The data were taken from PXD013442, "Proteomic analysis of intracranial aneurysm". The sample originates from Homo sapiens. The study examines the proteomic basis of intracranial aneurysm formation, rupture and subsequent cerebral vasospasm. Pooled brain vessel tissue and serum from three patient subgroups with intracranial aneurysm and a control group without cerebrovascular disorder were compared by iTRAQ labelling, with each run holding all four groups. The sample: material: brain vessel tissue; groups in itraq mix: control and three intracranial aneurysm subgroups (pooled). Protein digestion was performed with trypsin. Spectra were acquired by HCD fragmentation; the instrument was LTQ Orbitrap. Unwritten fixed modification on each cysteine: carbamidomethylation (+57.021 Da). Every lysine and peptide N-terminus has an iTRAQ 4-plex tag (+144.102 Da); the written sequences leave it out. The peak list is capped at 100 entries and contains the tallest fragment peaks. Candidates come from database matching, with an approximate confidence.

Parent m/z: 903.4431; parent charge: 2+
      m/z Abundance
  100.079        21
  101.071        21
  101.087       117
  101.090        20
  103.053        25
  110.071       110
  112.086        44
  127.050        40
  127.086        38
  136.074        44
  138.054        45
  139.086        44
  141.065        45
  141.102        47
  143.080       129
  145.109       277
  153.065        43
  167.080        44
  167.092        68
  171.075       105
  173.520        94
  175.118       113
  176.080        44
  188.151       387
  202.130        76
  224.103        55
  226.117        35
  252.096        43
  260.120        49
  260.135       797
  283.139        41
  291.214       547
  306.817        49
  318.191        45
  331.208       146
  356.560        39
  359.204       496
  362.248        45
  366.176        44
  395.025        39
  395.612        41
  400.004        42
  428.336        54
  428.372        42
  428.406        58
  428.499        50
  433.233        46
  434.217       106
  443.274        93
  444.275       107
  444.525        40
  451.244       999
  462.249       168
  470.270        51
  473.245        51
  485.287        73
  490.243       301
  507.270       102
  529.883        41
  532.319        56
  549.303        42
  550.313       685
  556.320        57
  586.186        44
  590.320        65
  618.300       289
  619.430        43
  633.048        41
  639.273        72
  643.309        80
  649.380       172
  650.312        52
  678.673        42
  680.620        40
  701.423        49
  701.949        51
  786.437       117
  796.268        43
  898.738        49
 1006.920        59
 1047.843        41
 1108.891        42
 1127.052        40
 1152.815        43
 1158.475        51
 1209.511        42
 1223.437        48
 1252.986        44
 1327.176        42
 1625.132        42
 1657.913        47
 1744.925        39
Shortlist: {"DVMQGTDEHVVCK": 0.99}
Mods: only the fixed ones | Share of listed intensity explained: 56% | Source protein: Immunoglobulin heavy constant mu (IGHM, P01871) | Species: Homo sapiens | Residues the ladder does not order: G5-E8
Annotation: 291.214 -> y1 | 451.244 -> y2 | 550.313 -> y3 | 649.380 -> y4 | 786.437 -> y5 | 260.135 -> b1 | 359.204 -> b2 | 490.243 -> b3 | 618.300 -> b4 | 433.233 -> y2-18 | 434.217 -> y2-17 | 650.312 -> y10-17^2 | 331.208 -> a2 | 462.249 -> a3 | 366.176 -> EHV internal | 101.071 -> Q immonium | 110.071 -> H immonium | 145.109 -> whole tag